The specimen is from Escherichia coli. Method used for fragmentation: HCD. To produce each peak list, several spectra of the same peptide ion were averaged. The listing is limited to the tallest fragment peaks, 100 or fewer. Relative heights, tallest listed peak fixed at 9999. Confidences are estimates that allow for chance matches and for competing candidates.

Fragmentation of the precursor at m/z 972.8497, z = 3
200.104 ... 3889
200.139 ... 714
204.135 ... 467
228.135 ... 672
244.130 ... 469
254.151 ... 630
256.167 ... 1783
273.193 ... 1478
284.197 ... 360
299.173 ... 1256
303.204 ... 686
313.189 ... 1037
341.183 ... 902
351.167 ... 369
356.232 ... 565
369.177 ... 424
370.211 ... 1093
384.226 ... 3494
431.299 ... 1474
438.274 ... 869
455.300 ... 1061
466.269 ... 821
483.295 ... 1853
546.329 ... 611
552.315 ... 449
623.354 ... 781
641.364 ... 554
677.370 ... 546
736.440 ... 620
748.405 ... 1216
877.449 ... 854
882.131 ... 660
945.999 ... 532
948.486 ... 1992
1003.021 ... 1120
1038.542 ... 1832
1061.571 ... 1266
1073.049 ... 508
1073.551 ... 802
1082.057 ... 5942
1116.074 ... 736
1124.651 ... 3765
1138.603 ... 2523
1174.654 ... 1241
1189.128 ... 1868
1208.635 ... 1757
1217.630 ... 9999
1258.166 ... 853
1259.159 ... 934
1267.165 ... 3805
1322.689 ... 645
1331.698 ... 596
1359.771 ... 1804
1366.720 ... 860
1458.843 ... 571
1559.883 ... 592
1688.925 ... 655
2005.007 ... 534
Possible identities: {"AIAQVGTISANSDETVGKLIAEAMDKVGK": "very strong"}
Matched intensity: 83%; Bonds covered: 24 of 28; Source protein: Chaperonin GroEL (groEL, P0A6F5); Protein positions: 143-171; Order not fixed by the main ion series: A1-I2, S12-D13, G17-K18, G28-K29
Marked peaks:
y2: 204.14
y3: 303.20
y4: 431.30
y5: 546.33
y6: 677.37
y7: 748.41
y8: 877.45
y9: 948.49
y10: 1061.57
y11: 1174.65
y13: 1359.77
y14: 1458.84
y15: 1559.88
y16: 1688.93
y18²⁺: 946.00
y19²⁺: 1003.02
y20²⁺: 1038.54
y21²⁺: 1082.06
y22²⁺: 1138.60
y23²⁺: 1189.13
y24²⁺: 1217.63
y25²⁺: 1267.17
y27²⁺: 1366.72
b3: 256.17
b4: 384.23
b5: 483.30
b7: 641.36
y21-H2O²⁺: 1073.05
y21-NH3²⁺: 1073.55
y24-H2O²⁺: 1208.64
y25-H2O²⁺: 1258.17
y26-NH3²⁺: 1322.69
b5-NH3: 466.27
b7-H2O: 623.35
b8-H2O: 736.44
a4: 356.23
a5: 455.30
int. AQ: 200.10
int. QV-CO: 200.14
int. QV: 228.14
int. DK: 244.13
int. AQV: 299.17
int. IAQ: 313.19